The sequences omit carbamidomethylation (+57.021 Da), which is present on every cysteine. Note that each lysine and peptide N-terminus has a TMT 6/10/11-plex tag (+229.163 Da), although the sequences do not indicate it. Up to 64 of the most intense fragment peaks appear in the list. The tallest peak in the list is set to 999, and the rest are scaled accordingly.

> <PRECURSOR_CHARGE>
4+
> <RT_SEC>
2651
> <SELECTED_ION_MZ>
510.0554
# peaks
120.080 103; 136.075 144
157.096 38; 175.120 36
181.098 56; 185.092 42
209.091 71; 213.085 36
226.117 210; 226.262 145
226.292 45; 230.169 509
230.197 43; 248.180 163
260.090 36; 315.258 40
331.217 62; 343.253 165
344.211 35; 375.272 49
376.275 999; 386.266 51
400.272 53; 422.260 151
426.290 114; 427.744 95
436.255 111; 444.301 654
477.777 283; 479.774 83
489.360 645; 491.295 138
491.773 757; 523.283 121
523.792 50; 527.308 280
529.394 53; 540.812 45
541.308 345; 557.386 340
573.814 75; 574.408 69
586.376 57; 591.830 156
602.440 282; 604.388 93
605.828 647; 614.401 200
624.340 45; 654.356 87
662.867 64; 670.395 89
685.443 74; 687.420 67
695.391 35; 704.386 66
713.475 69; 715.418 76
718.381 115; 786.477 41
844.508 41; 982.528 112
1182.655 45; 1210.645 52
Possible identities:
#1 RPWQGQVEPQLLK (confidence 0.99)
PTMs: only the fixed ones
Calculated mass: 2036.1937 Da
Intensity explained: 50%
Protein: Galactose-1-phosphate uridylyltransferase (GALT, P07902)
Position in protein: 51-63
Precursor neutral mass: 2036.192 Da
Stretches of unproven order: P2-G5
What each peak is:
y1	376.275
y2	489.360
y3	602.440
b1	386.266
b5^2	427.744
b6	982.528
b6^2	491.773
b7^2	541.308
b8	1210.645
b8^2	605.828
b9^2	654.356
b10^2	718.381
y4-NH3	713.475
a8	1182.655
internal PQ	226.117
tag ion	230.169

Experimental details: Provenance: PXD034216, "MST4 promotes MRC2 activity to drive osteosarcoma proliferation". Organism(s): Homo sapiens. Recorded for this sample: strain: SaOS-2; material: osteosarcoma cells; tmt mix: MST4 overexpression and empty vector control, three replicates each. Protease for the digest: trypsin. Fragmentation was carried out by HCD, with Orbitrap Fusion as the instrument.